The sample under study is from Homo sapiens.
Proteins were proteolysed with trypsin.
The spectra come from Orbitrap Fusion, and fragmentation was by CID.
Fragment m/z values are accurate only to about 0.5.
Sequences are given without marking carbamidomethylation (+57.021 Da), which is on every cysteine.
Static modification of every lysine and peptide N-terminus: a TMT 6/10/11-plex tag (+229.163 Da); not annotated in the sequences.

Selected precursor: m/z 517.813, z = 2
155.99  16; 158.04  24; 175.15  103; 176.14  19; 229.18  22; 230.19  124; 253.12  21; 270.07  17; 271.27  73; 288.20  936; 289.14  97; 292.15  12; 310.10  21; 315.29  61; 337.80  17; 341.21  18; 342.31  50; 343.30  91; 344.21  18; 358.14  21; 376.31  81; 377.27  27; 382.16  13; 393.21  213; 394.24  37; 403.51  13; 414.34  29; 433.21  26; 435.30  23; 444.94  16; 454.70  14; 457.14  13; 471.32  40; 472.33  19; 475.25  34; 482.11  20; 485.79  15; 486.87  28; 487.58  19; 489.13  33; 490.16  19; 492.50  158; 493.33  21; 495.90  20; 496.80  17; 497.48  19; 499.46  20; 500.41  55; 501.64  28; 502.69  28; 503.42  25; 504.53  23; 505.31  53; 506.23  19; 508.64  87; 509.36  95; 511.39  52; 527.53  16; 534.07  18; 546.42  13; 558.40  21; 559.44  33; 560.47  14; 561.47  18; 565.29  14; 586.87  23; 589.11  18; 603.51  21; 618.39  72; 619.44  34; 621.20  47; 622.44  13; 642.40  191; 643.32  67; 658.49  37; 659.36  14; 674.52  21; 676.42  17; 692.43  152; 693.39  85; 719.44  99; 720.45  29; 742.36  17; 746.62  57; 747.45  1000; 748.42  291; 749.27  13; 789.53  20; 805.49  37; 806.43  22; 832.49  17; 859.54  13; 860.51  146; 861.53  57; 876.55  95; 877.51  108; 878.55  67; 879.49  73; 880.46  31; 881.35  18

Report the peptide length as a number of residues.
Peptide length = 7 residues.

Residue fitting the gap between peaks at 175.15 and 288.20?
The residue mass of leucine or isoleucine (L/I) is 113.08, which matches the gap of 113.05.

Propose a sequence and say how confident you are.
{"LAGFELR": "90%"}

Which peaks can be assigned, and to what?
175.15 (y1), 271.27 (y2-NH3), 288.20 (y2), 315.29 (a1), 343.30 (b1), 414.34 (b2), 471.32 (b3), 508.64 (prec-H2O++), 618.39 (b4), 619.44 (b4 13C), 692.43 (y6), 693.39 (y6 13C), 719.44 (a5), 747.45 (b5), 748.42 (b5 13C), 860.51 (b6), 861.53 (b6 13C)

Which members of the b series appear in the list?
b1, b2, b3, b4, b5 and b6.